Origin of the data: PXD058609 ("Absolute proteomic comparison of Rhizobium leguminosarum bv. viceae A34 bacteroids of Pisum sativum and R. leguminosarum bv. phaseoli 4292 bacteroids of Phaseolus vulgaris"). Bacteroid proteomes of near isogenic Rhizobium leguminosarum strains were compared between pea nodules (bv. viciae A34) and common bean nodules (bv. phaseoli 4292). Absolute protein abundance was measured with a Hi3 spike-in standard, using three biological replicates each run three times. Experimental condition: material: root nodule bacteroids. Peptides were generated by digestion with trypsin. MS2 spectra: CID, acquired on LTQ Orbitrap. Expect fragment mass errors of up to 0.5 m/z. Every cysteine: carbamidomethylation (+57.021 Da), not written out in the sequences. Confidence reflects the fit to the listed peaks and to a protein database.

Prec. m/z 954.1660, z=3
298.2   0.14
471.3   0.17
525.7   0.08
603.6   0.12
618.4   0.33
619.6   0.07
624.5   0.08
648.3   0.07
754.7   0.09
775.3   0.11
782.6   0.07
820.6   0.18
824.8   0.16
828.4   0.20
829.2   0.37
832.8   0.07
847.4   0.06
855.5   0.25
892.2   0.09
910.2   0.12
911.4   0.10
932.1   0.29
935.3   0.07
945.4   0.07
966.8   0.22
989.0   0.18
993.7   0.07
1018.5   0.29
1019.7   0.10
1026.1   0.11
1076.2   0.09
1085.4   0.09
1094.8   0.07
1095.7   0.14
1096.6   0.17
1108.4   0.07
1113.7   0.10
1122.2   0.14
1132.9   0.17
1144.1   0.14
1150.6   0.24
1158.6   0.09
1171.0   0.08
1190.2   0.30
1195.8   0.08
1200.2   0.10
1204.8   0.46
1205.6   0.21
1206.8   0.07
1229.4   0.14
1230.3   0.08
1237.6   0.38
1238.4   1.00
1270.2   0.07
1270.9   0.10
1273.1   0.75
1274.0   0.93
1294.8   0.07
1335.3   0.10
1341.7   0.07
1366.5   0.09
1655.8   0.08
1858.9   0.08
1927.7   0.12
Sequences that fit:
- WKAPIIDNPDFKDDPNLYVFPNLK via the M+1 peak (0.70)
- WKAPIIDNPDFKDDPN(deam)LYVFPNLK (0.20)
The 1 Da shift has two readings: isotope or deamidation.
Protein: Calreticulin (PHAVU_007G200800g, V7BGH4) | Protein positions: 297-320
Ion assignments (best match):
298.2   0.14 "b2-NH3"
471.3   0.17 "y4"
525.7   0.08 "none"
603.6   0.12 "none"
618.4   0.33 "y5"
619.6   0.07 "y5 isotope"
624.5   0.08 "none"
648.3   0.07 "none"
754.7   0.09 "none"
775.3   0.11 "none"
782.6   0.07 "none"
820.6   0.18 "none"
824.8   0.16 "none"
828.4   0.20 "b14++"
829.2   0.37 "none"
832.8   0.07 "none"
847.4   0.06 "none"
855.5   0.25 "y14++"
892.2   0.09 "y23+++"
910.2   0.12 "none"
911.4   0.10 "none"
932.1   0.29 "none"
935.3   0.07 "none"
945.4   0.07 "none"
966.8   0.22 "none"
989.0   0.18 "none"
993.7   0.07 "y8"
1018.5   0.29 "y17++ or b9-NH3"
1019.7   0.10 "none"
1026.1   0.11 "none"
1076.2   0.09 "y18++"
1085.4   0.09 "none"
1094.8   0.07 "none"
1095.7   0.14 "none"
1096.6   0.17 "none"
1108.4   0.07 "none"
1113.7   0.10 "none"
1122.2   0.14 "none"
1132.9   0.17 "y19++"
1144.1   0.14 "none"
1150.6   0.24 "b10"
1158.6   0.09 "none"
1171.0   0.08 "none"
1190.2   0.30 "none"
1195.8   0.08 "none"
1200.2   0.10 "none"
1204.8   0.46 "y10"
1205.6   0.21 "y10 isotope"
1206.8   0.07 "none"
1229.4   0.14 "none"
1230.3   0.08 "none"
1237.6   0.38 "y21++"
1238.4   1.00 "none"
1270.2   0.07 "none"
1270.9   0.10 "none"
1273.1   0.75 "y22++"
1274.0   0.93 "none"
1294.8   0.07 "none"
1335.3   0.10 "none"
1341.7   0.07 "none"
1366.5   0.09 "none"
1655.8   0.08 "b14"
1858.9   0.08 "none"
1927.7   0.12 "none"